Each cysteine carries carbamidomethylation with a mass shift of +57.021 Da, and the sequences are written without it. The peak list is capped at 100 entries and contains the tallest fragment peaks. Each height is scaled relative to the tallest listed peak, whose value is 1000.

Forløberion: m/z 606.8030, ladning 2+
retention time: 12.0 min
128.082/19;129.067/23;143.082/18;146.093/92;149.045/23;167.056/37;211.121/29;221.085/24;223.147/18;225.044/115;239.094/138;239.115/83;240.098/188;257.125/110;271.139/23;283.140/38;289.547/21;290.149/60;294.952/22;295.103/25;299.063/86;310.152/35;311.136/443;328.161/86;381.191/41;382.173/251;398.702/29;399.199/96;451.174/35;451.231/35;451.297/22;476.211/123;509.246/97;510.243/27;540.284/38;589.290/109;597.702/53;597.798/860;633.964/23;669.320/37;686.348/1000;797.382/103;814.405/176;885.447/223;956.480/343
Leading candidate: QQAAQPLGERD - 99%
Modified residues: none; Formula: C49H81N17O19; Theoretical neutral mass: 1211.5895 Da; Protein match: Ethanolamine-phosphate cytidylyltransferase (PCYT2, Q99447); Species: Homo sapiens; Residues the ladder does not order: G8-E9
Peak annotations:
143.082,internal-AA
239.115,b(2)-H2O
240.098,b(2)-NH3
257.125,b(2)
271.139,internal-QAA
290.149,y(2)
310.152,b(3)-H2O
311.136,b(3)-NH3
328.161,b(3)
381.191,b(4)-H2O
382.173,b(4)-NH3
398.702,y(7)-H2O++
399.199,b(4)
476.211,y(4)
509.246,b(5)-H2O
540.284,b(10)++
589.290,y(5)
597.798,p-H2O++
669.320,y(6)-NH3
686.348,y(6)
797.382,y(7)-NH3
814.405,y(7)
885.447,y(8)
956.480,y(9)

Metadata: The analysed material came from Homo sapiens. The peptide ions were fragmented by HCD.